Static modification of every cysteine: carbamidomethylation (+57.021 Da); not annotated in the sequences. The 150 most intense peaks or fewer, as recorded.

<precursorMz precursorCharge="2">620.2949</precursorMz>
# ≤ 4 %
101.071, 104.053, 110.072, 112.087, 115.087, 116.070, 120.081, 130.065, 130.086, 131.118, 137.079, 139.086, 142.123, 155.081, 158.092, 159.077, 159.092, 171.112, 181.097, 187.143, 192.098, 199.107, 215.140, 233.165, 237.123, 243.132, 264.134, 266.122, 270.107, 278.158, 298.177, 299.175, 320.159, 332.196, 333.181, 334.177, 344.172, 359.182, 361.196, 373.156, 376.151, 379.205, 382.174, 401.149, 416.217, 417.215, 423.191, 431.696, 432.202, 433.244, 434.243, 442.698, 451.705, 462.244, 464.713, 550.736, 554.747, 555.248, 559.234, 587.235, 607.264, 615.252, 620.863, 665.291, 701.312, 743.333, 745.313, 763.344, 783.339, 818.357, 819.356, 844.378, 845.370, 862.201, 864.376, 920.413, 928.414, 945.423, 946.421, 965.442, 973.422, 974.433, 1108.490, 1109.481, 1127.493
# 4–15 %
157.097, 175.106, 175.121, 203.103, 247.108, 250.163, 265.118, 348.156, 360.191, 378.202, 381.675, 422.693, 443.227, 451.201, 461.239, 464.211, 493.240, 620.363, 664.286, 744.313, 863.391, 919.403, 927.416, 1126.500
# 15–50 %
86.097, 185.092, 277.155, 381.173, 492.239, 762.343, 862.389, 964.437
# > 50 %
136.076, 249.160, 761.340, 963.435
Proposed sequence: LYTTPGDMWR
Estimated confidence: near certain
Monoisotopic mass: 1238.5754 Da; Precursor mass error: -0.1 ppm; Explained intensity: 86%; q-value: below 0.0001; Protein match: Fructose-bisphosphate aldolase (fbaA, Q0RBA8); Precursor neutral mass: 1238.575 Da; Residues the ladder does not order: M8-W9
Ions assigned: 86.097 (Imm-L/I), 104.053 (Imm-M), 112.087 (Imm-R-NH3), 136.076 (Imm-Y), 137.079 (Imm-Y isotope), 155.081 (int. PG), 158.092 (y1-NH3), 159.092 (Imm-W), 171.112 (int. TP-CO), 175.106 (int. TT-CO), 175.121 (y1), 181.097 (int. TP-H2O), 185.092 (int. TT-H2O), 199.107 (int. TP), 203.103 (int. TT), 237.123 (int. YT-CO), 247.108 (int. YT-H2O), 249.160 (a2), 250.163 (a2 isotope), 265.118 (int. YT), 266.122 (int. YT isotope), 270.107 (int. PGD), 277.155 (b2), 278.158 (b2 isotope), 344.172 (y2-NH3), 360.191 (b3-H2O), 361.196 (b3-H2O isotope), 378.202 (b3), 379.205 (b3 isotope), 381.173 (y6^2+), 381.675 (y6^2+ isotope), 382.174 (y6^2+ 2nd isotope), 401.149 (int. PGDM), 422.693 (y7-H2O^2+), 423.191 (y7-H2O^2+ isotope), 431.696 (y7^2+), 432.202 (y7^2+ isotope), 461.239 (b4-H2O), 462.244 (b4-H2O isotope), 492.239 (y3), 493.240 (y3 isotope), 554.747 (y9-H2O^2+), 555.248 (y9-H2O^2+ isotope), 607.264 (y4), 664.286 (y5), 665.291 (y5 isotope), 743.333 (y6-H2O), 744.313 (y6-NH3), 745.313 (y6-NH3 isotope), 761.340 (y6), 762.343 (y6 isotope), 763.344 (y6 2nd isotope), 844.378 (y7-H2O), 862.389 (y7), 863.391 (y7 isotope), 945.423 (y8-H2O), 946.421 (y8-H2O isotope), 963.435 (y8), 964.437 (y8 isotope), 965.442 (y8 2nd isotope), 1108.490 (y9-H2O), 1109.481 (y9-NH3), 1126.500 (y9)

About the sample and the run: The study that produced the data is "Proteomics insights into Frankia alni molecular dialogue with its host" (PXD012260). The sample was sourced from Frankia alni ACN14a. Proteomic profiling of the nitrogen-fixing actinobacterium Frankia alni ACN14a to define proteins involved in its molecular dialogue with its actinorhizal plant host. Sample conditions: strain: ACN14a. Protease: trypsin. Spectra from Q Exactive.